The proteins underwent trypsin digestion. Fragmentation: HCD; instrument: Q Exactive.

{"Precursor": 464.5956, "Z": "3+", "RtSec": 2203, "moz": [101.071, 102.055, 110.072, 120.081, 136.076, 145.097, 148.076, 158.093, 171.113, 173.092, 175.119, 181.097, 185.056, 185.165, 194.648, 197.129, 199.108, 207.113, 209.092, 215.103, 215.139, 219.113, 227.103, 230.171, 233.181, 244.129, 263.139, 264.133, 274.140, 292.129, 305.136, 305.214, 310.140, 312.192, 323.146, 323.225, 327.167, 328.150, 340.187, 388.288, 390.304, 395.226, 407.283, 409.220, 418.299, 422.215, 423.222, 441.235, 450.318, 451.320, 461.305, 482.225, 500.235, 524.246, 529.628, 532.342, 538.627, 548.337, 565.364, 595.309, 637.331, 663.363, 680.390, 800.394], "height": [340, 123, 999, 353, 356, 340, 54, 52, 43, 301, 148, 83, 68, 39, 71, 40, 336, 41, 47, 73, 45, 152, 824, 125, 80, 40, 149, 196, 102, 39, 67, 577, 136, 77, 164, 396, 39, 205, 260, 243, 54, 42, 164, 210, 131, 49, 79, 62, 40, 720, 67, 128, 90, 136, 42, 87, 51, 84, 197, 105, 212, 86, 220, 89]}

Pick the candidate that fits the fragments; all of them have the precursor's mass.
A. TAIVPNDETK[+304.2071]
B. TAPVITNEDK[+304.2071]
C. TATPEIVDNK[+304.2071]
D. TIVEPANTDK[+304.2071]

C, i.e. TATPEIVDNK[+304.2071]. Counting the matched b and y ions gives 2 for A, 2 for B, 6 for C and 2 for D.

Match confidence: 99%
Fragment annotation: {"immonium E": 102.055, "a(2)": 145.097, "b(2)": 173.092, "b(3)": 274.140, "intact tag": 305.214, "int. TPE-H2O": 310.140, "int. TPE": 328.150, "int. PEI": 340.187, "int. TPEI": 441.235, "y(1)": 451.320, "b(5)-H2O": 482.225, "b(5)": 500.235, "y(2)-NH3": 548.337, "y(2)": 565.364, "b(6)-H2O": 595.309, "y(3)-NH3": 663.363, "y(3)": 680.390}